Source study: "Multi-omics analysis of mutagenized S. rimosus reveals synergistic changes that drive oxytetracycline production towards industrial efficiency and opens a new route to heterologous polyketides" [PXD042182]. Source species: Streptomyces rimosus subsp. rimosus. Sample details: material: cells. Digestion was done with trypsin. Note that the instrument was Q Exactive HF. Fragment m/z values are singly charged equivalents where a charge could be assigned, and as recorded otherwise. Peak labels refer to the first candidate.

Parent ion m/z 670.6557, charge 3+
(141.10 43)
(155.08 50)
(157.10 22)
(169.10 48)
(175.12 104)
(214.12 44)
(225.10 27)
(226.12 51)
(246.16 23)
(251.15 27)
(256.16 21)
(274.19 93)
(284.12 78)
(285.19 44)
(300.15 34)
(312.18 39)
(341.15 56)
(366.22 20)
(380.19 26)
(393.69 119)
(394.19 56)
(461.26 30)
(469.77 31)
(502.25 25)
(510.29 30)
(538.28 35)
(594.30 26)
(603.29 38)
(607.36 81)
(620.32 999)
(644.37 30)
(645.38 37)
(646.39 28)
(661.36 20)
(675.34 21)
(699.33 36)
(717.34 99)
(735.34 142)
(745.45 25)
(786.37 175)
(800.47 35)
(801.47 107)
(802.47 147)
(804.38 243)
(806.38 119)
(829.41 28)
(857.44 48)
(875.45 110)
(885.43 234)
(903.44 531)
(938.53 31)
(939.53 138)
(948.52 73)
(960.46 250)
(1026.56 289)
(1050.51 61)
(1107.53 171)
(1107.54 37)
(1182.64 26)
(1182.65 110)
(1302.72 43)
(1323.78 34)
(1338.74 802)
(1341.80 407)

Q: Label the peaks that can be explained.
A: 141.10 int(PA-CO), 155.08 int(GP), 169.10 int(PA), 175.12 y_1, 226.12 int(GPA), 246.16 y_2, 251.15 b_2, 284.12 int(PAD), 341.15 int(GPAD), 393.69 b_8-H2O²⁺, 502.25 b_4, 603.29 y_5-NH3, 620.32 y_5, 699.33 b_7-H2O, 717.34 b_7, 735.34 y_6, 786.37 b_8-H2O, 804.38 b_8, 806.38 y_7, 875.45 a_9, 885.43 b_9-H2O, 903.44 b_9, 960.46 y_9, 1050.51 b_10, 1107.53 b_11

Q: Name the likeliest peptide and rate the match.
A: LHNHGSASVFGPADPNYAR (99%)

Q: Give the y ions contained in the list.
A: y1, y2, y5, y6, y7 and y9.

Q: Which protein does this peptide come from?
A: DUF2264 domain-containing protein (SRIMR7_22635, A0ABY3Z3V7), residues 414 to 432.

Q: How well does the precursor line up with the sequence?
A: The theoretical value, m/z 670.6574, yields a relative error of -2.5 ppm.

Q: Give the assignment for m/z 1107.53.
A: The ion observed at m/z 1107.53 is b_11. It represents the first 11 residues (LHNHGSASVFG), charge 1+.